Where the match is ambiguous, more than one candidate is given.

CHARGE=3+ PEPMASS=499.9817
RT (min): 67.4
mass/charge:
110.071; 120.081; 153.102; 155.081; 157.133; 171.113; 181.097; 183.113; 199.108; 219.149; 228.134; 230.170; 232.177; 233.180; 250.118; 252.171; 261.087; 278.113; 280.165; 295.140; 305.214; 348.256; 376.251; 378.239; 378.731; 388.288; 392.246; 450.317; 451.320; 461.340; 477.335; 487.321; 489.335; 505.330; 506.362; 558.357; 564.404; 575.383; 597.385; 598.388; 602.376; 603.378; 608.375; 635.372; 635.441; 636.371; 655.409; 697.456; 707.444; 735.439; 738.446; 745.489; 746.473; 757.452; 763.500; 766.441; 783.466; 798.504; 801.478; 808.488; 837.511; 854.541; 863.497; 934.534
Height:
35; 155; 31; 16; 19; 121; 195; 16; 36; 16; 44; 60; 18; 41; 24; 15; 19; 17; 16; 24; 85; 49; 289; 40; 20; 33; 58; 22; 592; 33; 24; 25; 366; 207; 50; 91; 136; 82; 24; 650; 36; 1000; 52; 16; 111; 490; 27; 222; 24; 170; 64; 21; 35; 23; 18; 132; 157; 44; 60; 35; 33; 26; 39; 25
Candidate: (tmtpro)-ALNPTVFK(tmtpro)
Confidence: near certain, 99%
Elemental formula: C58[13C]14H118N12[15N]4O17 | Explained intensity: 63% | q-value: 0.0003 | From protein: Plasma protease C1 inhibitor (Serping1, Q6P734) | Order taken from the database: none
Peak annotations: immonium F at 120.081 | internal-PT-CO at 171.113 | internal-PT-H2O at 181.097 | internal-PT at 199.108 | internal-LN at 228.134 | tag ion at 305.214 | a1 at 348.256 | b1 at 376.251 | y1 at 451.320 | a2 at 461.340 | b2 at 489.335 | a3 at 575.383 | y2 at 598.388 | b3 at 603.378 | y3 at 697.456 | b5-H2O at 783.466 | y4 at 798.504 | b5 at 801.478

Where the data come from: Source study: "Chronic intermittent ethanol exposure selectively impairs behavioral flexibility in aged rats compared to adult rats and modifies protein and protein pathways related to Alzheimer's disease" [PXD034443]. This one is from Rattus norvegicus. Conditions of this sample: material: hippocampus; time: aged (70 weeks old at start); tmt mix: ethanol gavage and water gavage rats; fraction: 18. The protein sample was treated with trypsin for digestion. The mass spectrometer was Q Exactive HF.